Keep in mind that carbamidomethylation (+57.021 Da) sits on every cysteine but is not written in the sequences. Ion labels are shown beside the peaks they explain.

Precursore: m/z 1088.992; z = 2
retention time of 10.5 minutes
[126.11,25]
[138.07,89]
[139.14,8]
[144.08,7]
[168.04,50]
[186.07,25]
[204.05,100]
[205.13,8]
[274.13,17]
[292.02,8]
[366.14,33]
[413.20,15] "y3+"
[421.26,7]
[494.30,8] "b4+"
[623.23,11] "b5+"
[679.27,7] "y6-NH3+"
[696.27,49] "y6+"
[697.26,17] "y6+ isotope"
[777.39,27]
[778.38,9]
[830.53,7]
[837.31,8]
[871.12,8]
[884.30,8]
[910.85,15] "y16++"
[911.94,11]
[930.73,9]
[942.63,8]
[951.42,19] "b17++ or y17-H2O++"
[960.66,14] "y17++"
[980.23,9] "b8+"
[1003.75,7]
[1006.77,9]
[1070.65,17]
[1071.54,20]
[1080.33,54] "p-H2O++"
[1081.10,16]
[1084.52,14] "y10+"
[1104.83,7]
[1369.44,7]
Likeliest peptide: EKVHENENIGTTEPGEHQE
Certainty: high
Modifications: none | Matched intensity: 29% | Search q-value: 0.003 | Protein: SPARC-like protein 1 (SPARCL1, Q14515) | Location: 388-406 | Neutral mass: 2175.969 Da | Order not fixed by the main ion series: E1-K2, N6-N8, G10-E13, P14-E16, H17-E19

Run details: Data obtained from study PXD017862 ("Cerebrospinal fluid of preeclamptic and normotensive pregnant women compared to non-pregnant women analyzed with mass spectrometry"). Sampled organism(s): Homo sapiens. Digestion was done with trypsin. Instrument used: Orbitrap Fusion Lumos. Fragmentation used: HCD. Expect fragment mass errors of up to 0.5 m/z.